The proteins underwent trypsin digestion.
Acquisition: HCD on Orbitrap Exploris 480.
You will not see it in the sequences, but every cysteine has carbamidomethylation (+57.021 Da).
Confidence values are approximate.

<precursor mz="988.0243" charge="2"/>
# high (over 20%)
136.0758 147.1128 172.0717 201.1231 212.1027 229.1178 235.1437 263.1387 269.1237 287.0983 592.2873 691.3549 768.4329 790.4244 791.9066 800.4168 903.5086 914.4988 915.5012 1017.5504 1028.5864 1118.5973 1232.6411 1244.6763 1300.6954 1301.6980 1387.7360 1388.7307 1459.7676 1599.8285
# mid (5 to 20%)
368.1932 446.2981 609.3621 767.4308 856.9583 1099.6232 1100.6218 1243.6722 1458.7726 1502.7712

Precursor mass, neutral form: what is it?
1974.034 Da, which is the difference m/z − 1.00728 multiplied by 2.

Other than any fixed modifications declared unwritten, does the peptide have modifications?
Nope.

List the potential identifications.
{"YVLPNGVNTNLVVTMNAR": "probable, 85%", "YVLPNGVNTNIVVTMNAR": "unlikely, 15%"}
These differ only by I and L, which have the same mass.

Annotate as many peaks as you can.
y13 at 1388.7307 | y15 at 1599.8285 | y11 at 1232.6411 | y15^2 at 800.4168 | b2 at 263.1387 | a2 at 235.1437 | y6 at 691.3549 | y5 at 592.2873 | internal VT at 201.1231 | y7 at 790.4244 | y10 at 1118.5973 | internal NG at 172.0717 | y9 at 1017.5504 | imm. Y at 136.0758 | internal PNG at 269.1237 | y8 at 903.5086 | y15-NH3^2 at 791.9066 | internal PN at 212.1027 | y16^2 at 856.9583 | y14 at 1502.7712 | internal PNGV at 368.1932